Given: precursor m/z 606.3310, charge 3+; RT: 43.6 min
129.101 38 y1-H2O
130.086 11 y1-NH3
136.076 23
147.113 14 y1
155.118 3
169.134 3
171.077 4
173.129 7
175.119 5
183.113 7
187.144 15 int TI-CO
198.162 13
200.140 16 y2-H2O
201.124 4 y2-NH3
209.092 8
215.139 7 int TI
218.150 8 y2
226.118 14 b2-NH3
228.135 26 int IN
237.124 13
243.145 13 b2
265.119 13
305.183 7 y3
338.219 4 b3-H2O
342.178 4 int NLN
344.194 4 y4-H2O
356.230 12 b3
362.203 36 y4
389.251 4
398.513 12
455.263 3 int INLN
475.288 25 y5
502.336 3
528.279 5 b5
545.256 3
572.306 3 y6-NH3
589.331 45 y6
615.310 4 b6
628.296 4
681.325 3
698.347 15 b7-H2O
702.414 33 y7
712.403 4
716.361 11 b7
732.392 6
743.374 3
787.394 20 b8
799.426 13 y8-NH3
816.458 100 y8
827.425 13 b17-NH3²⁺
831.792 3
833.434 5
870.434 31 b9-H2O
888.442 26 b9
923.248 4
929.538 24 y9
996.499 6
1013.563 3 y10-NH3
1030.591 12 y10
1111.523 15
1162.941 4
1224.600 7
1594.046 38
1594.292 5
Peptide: NKLGDSTATINLNIGSAK
Chance of being right: 99%
Alternatives: n/a
Modified residues: none
Chemical formula: C76H133N23O28
Error: +1.2 ppm
Intensity explained: 73%
Bonds covered: 15 of 17
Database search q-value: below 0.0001
Precursor neutral mass: 1815.971 Da
Residues whose order the peaks leave open: N1-K2, G4-D5

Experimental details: Derived from Schistosoma mansoni. Recorded for this sample: material: esophageal fragment; time: adult, 45 days after mouse infection. The proteins were cleaved with trypsin.